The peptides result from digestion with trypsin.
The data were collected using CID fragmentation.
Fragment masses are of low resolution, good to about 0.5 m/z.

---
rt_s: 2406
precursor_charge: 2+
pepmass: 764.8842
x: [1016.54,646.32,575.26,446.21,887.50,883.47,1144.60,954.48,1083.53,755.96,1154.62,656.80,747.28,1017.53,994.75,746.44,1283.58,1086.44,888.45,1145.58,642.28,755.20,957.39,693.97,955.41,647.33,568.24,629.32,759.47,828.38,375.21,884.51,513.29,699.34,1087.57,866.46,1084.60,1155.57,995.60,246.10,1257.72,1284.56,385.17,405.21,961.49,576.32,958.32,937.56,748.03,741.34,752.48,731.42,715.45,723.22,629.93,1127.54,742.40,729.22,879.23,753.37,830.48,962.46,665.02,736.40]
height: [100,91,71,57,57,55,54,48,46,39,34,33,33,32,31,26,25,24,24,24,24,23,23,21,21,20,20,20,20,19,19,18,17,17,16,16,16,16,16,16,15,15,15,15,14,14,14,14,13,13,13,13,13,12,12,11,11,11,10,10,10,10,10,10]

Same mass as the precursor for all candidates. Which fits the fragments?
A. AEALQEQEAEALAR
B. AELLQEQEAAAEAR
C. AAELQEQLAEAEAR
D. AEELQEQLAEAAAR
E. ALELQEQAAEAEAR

C, that is, AAELQEQLAEAEAR. Tally of matched b and y ions: 14 for A, 8 for B, 21 for C, 7 for D and 11 for E.

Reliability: confident
Ions assigned: y2 = 246.10; y3 = 375.21; b4 = 385.17; y4 = 446.21; b5 = 513.29; y5 = 575.26; y5 M+1 = 576.32; y6-NH3 or y11(2+) = 629.32; b6 = 642.28; y6 = 646.32; y6 M+1 = 647.33; y12(2+) = 693.97; parent-H2O(2+) = 755.96; y7 = 759.47; b8-NH3 = 866.46; b8 = 883.47; b8 M+1 = 884.51; y8 = 887.50; y8 M+1 = 888.45; b9-NH3 = 937.56; b9 = 954.48; b9 M+1 = 955.41; y9 = 1016.54; y9 M+1 = 1017.53; b10 = 1083.53; b10 M+1 = 1084.60; y10-NH3 = 1127.54; y10 = 1144.60; y10 M+1 = 1145.58; b11 = 1154.62; b11 M+1 = 1155.57; y11 = 1257.72; b12 = 1283.58; b12 M+1 = 1284.56